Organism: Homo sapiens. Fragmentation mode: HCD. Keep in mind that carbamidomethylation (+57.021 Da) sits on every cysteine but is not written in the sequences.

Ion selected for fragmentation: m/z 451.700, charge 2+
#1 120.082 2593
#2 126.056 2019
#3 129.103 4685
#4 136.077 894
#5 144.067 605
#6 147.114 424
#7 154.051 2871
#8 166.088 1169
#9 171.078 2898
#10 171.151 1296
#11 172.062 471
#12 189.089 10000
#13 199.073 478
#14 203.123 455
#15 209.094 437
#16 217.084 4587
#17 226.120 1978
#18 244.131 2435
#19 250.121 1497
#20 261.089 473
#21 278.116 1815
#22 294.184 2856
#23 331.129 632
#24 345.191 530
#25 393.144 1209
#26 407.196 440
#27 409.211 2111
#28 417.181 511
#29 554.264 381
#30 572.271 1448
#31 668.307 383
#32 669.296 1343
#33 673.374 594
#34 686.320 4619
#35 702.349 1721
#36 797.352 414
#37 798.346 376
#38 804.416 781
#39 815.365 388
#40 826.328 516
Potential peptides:
#1 SENYDKF (0.99)
Molecular formula: C40H55N9O15 | Backbone bonds with an ion: 6 of 6 | Neutral mass: 901.385 Da | Residues the ladder does not order: none
Assigned peaks: 166.088 (y1) | 294.184 (y2) | 409.211 (y3) | 572.271 (y4) | 686.320 (y5) | 815.365 (y6) | 217.084 (b2) | 331.129 (b3) | 554.264 (y4-H2O) | 668.307 (y5-H2O) | 669.296 (y5-NH3) | 797.352 (y6-H2O) | 199.073 (b2-H2O) | 189.089 (a2) | 244.131 (int(DK)) | 250.121 (int(NY-CO)) | 278.116 (int(NY)) | 393.144 (int(NYD)) | 407.196 (int(YDK)) | 120.082 (imm. F) | 136.077 (imm. Y)